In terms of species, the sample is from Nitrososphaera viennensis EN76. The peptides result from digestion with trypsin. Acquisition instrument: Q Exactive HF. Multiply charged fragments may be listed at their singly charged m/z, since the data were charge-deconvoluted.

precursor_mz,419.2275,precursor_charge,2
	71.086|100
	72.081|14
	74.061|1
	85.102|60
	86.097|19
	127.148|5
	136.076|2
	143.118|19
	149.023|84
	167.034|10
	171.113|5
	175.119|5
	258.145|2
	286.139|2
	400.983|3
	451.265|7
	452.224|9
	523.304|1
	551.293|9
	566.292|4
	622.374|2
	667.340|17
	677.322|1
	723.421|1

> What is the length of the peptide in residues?
It has 7 residues.

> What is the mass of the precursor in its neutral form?
The neutral mass is 836.440 Da, from (m/z − 1.00728) × 2.

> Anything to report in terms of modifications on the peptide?
No, none to report.

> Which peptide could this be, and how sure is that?
#1 AVTDYLR - 0.99

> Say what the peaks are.
86.097 [L/I immonium]; 143.118 [a2]; 667.340 [y5]; 72.081 [V immonium]; 451.265 [y3]; 171.113 [b2]; 175.119 [y1]; 566.292 [y4]; 136.076 [Y immonium]; 74.061 [T immonium]

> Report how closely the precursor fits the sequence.
Against the calculated m/z of 419.2269, the error is +1.5 ppm.

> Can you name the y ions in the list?
y1, y3, y4 and y5.

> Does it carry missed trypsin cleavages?
The peptide contains none.

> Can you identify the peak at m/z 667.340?
You are looking at y5 at m/z 667.340, which corresponds to the last 5 residues (TDYLR), charge 1+.